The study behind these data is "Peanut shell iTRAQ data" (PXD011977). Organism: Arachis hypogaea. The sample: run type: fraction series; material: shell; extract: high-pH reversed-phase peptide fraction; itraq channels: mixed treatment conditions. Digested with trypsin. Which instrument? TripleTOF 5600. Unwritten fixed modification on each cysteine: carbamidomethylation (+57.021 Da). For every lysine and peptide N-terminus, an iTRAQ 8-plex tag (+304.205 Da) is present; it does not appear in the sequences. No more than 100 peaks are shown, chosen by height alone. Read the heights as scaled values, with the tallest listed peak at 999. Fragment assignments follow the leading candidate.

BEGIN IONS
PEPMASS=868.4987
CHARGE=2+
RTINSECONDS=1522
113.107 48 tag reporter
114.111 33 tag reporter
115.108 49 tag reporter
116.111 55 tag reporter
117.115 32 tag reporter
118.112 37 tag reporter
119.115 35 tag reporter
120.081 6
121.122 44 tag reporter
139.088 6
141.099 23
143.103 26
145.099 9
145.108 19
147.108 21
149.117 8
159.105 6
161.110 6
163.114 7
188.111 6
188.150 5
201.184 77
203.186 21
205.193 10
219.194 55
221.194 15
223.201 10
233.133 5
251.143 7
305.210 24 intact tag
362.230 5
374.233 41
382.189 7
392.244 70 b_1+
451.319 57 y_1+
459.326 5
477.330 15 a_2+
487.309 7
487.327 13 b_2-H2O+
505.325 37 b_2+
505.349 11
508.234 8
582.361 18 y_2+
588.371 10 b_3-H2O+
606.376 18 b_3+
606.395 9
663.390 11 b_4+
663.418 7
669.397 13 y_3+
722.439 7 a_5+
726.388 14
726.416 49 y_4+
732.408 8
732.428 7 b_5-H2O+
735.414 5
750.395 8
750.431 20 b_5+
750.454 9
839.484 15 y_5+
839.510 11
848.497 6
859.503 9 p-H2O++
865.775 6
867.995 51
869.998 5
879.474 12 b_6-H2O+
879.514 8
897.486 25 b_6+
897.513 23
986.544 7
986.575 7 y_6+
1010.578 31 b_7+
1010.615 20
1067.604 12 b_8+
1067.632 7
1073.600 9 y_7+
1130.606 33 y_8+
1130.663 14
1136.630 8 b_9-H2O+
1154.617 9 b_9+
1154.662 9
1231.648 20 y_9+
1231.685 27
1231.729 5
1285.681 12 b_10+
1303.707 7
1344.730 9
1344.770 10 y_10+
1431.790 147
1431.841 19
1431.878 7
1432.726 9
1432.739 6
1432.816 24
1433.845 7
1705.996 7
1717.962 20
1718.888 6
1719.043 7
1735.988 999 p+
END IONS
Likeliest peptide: SITGSFIGSMK 99%
Mods: only the fixed ones | Molecular formula: C63[13C]14H130N18[15N]2O22S | Monoisotopic mass: 1734.9800 Da | Bond coverage: 10 of 10 | Residues whose order the peaks leave open: none